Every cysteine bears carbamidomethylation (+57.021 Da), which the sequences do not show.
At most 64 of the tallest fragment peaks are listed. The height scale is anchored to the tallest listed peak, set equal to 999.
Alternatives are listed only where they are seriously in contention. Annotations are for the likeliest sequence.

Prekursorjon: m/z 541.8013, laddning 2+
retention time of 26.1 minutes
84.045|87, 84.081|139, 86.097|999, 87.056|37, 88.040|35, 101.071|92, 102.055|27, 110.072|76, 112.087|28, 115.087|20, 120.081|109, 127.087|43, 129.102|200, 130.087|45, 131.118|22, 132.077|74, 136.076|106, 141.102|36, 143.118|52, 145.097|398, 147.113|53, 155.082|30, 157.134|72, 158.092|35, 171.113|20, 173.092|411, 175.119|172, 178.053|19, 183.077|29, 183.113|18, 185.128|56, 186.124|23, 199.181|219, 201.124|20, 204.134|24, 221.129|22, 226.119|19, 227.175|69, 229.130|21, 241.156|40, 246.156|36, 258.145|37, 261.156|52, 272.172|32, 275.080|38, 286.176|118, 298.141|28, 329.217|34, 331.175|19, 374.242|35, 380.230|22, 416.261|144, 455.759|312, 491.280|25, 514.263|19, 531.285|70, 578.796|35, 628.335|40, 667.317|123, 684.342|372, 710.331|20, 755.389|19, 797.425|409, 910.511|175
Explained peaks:
86.097 → immonium L/I
88.040 → immonium D
110.072 → immonium H
112.087 → immonium R-NH3
143.118 → int(GL-CO)
145.097 → a_2+
155.082 → b_2-H2O+
157.134 → int(AL-CO)
158.092 → y_1-NH3+
171.113 → int(GL)
173.092 → b_2+
175.119 → y_1+
185.128 → int(AL)
199.181 → int(LI-CO)
227.175 → int(LI)
229.130 → y_2-NH3+
246.156 → y_2+
286.176 → b_3+
380.230 → int(LIH[Oxidation])
416.261 → y_4+
455.759 → y_8++
491.280 → y_9++
514.263 → y_5-NH3+
531.285 → y_5+
667.317 → y_6-NH3+
684.342 → y_6+
797.425 → y_7+
910.511 → y_8+
ID: TALIH[Oxidation]DGLAR (0.90)
PTMs: oxidation on H5
Error: +0.0 ppm
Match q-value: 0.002
Protein's organism: Homo sapiens
Residues whose order the peaks leave open: G7-L8

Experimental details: Sample origin: Homo sapiens. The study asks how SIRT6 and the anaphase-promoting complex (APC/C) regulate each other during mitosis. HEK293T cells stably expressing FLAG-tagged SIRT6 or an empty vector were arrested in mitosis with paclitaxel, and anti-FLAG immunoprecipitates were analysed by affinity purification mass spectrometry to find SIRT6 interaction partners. Sample details: strain: HEK293T; material: cells; treatment: paclitaxel (mitotic arrest); time: mitosis; medium: DMEM with 10% fetal bovine serum; extract: anti-FLAG immunoprecipitation, in-gel digest. The digest was prepared with trypsin. Spectra from Q Exactive HF, fragmentation method HCD.